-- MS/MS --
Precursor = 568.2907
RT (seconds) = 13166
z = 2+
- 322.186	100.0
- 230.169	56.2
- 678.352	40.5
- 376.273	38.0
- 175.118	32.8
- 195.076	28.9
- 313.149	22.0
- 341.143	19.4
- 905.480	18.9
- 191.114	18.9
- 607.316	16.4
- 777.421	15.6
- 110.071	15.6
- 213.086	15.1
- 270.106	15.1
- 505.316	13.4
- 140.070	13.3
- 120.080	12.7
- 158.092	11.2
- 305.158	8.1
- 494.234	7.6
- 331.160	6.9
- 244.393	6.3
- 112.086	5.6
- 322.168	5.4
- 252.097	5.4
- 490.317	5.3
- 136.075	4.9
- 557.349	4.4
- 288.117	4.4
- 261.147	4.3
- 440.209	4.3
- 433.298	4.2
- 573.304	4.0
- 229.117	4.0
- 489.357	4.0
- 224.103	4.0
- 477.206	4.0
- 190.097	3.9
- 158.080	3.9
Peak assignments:
  112.086 Imm-R-NH3
  120.080 Imm-F
  158.092 y1-NH3
  175.118 y1
  213.086 b2-H2O
  270.106 b3-H2O
  288.117 b3
  305.158 y2-NH3
  322.186 y2
  341.143 b4-H2O
  440.209 b5-H2O
  477.206 y4-NH3
  494.234 y4
  607.316 y5
  678.352 y6
  777.421 y7
  905.480 y9
Suggested sequence: ETGAVALGDFR
Confidence: 99%
Could also be: none close
Error: -0.1 ppm
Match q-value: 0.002
From protein: Protein kinase domain-containing protein (CHLRE_12g507750v5, A0A2K3D2U5)
Residues: 184-194
Taxon: Chlamydomonas reinhardtii
Observed mass: 1134.567 Da
Stretches of unproven order: E1-T2, G8-D9

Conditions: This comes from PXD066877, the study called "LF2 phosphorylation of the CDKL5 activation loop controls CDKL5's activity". Derived from Chlamydomonas reinhardtii. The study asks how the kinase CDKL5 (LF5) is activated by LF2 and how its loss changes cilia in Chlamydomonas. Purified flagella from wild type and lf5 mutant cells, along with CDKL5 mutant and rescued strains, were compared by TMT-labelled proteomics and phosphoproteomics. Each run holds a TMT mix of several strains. Experimental condition: method: TMT 6-plex, Q Exactive Plus. The proteins were cleaved with trypsin. The method of fragmentation was HCD.